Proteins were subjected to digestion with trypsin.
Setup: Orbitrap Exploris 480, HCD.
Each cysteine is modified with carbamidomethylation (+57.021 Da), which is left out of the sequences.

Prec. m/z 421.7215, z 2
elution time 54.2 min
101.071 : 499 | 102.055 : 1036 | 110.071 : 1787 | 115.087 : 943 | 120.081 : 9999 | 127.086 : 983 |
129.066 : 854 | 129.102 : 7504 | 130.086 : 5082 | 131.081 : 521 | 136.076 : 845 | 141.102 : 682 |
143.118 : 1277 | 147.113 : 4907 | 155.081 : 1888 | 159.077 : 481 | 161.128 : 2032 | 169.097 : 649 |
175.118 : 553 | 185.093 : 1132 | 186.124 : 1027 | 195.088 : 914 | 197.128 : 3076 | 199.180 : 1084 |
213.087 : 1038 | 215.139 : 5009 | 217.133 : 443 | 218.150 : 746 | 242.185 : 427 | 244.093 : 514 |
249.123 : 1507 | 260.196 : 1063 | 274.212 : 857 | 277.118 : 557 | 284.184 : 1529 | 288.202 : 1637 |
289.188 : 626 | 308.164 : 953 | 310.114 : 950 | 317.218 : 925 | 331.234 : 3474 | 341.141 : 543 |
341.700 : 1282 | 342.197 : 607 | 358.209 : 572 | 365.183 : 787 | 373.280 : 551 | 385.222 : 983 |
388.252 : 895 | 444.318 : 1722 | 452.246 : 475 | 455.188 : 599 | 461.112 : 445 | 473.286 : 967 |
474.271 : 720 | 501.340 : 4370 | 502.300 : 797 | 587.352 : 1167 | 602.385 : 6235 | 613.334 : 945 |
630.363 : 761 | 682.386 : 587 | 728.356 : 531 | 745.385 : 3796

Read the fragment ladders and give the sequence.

Precursor: m/z 421.7215; charge: 2+; neutral mass: 841.428 Da.

The y series goes from the C-terminus, and its starting value is water plus a proton (19.018):
y1 147.113: +128.095 = K
y2 260.196: +113.083 = L/I
y3 317.218: +57.022 = G
y4 388.252: +71.034 = A
y5 502.300: +114.048 = N
y6 630.363: +128.063 = Q
y7 745.385: +115.022 = D
Step from the last y ion to MH+: 97.05 = P

b series | from N-terminus | start H+ (1.007):
b2 213.087: +212.080 = possibly D + P (order not shown)
b3 341.141: +128.054 = Q
b4 455.188: +114.047 = N

Peptide: PDQNAGIK | calculated mass: 841.429 Da. The ladders do not distinguish L from I.

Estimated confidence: almost certain
Fragment assignments: [(129.10, "y1-H2O"), (130.09, "y1-NH3"), (147.11, "y1"), (745.39, "y7"), (185.09, "a2"), (260.20, "y2"), (213.09, "b2"), (613.33, "y6-NH3"), (317.22, "y3"), (388.25, "y4"), (502.30, "y5"), (630.36, "y6"), (455.19, "b4"), (341.14, "b3"), (728.36, "y7-NH3"), (101.07, "immonium Q"), (242.19, "y2-H2O")]